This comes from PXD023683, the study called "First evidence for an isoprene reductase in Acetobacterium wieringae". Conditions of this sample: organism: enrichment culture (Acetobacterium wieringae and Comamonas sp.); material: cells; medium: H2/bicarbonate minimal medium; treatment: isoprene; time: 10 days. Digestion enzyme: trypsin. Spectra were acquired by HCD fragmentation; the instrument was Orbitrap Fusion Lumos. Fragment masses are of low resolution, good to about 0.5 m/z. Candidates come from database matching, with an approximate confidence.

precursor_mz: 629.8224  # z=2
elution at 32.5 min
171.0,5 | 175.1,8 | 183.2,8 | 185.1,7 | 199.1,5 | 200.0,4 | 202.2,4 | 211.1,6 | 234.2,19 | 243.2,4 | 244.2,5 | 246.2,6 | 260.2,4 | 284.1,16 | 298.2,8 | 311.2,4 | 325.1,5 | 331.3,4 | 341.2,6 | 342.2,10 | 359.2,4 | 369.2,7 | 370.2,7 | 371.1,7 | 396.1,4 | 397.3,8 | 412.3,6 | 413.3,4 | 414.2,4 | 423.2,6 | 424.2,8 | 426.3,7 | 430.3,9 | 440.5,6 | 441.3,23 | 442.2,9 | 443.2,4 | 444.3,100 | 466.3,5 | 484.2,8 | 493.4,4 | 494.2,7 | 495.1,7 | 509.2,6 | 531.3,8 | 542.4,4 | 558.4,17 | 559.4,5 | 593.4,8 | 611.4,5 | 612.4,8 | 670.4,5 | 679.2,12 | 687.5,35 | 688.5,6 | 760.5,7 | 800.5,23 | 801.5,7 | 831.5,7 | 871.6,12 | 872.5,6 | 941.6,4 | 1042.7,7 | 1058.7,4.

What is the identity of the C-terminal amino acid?
Arginine (R).

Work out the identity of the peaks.
175.1 y1
359.2 y3
430.3 y4
558.4 y5
687.5 y6
800.5 y7
871.6 y8
493.4 y9++
1042.7 y10
342.2 y3-NH3
412.3 y4-H2O
670.4 y6-NH3
484.2 y9-H2O++
199.1 b2-H2O
441.3 b5-H2O
559.4 y5 13C
688.5 y6 13C

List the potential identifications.
- ESGNALEQALAR, probability 0.99